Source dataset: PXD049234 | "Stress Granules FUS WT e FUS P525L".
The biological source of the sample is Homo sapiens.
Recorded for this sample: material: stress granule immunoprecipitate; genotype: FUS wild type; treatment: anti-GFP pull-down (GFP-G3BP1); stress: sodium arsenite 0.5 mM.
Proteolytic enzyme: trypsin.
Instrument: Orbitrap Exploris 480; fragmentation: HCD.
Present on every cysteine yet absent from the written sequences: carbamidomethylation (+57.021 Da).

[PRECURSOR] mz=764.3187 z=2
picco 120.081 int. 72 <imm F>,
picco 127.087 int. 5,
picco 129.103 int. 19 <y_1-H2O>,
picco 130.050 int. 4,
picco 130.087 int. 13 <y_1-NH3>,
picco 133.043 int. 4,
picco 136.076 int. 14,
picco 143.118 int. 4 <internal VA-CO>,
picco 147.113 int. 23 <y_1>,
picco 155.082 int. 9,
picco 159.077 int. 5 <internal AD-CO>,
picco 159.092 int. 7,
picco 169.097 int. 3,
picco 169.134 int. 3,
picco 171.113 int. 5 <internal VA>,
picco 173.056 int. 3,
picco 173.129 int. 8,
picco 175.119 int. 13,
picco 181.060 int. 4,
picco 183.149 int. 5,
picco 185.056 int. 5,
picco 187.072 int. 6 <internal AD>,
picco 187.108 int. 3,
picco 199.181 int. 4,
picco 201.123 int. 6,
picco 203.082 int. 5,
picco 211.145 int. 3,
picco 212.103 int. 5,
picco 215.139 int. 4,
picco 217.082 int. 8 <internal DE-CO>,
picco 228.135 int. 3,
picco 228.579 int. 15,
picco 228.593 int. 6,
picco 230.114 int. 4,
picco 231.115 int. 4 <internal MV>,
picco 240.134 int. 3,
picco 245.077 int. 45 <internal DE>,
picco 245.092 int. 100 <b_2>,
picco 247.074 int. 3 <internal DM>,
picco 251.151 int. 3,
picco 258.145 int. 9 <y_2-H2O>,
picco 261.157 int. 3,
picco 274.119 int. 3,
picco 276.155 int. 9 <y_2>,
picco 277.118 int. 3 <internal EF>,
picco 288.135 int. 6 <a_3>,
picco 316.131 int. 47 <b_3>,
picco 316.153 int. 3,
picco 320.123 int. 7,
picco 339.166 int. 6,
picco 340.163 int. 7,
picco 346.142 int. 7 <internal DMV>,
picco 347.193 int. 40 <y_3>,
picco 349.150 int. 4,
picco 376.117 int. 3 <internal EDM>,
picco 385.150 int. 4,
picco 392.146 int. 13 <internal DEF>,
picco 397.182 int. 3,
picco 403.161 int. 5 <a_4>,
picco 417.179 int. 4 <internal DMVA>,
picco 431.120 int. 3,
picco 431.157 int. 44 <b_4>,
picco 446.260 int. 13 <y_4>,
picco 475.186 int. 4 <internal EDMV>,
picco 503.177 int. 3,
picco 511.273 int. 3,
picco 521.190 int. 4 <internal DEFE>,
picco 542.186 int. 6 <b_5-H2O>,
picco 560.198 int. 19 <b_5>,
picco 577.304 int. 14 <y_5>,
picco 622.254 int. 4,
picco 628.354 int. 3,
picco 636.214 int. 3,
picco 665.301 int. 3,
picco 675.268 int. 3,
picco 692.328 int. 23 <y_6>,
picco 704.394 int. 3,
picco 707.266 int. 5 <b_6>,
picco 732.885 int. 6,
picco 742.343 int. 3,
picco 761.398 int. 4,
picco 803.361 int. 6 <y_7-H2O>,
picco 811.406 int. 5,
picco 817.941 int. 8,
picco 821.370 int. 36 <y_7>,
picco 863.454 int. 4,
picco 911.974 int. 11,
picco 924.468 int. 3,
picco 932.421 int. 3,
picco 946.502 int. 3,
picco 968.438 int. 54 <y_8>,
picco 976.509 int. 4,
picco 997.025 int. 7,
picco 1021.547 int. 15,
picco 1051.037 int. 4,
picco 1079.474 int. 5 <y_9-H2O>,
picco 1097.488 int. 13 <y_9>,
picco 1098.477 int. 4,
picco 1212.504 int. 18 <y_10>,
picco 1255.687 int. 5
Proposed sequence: FN[Ammonia-loss]ADEFEDMVAEK
Certainty: 0.75
Precursor neutral mass: 1526.623 Da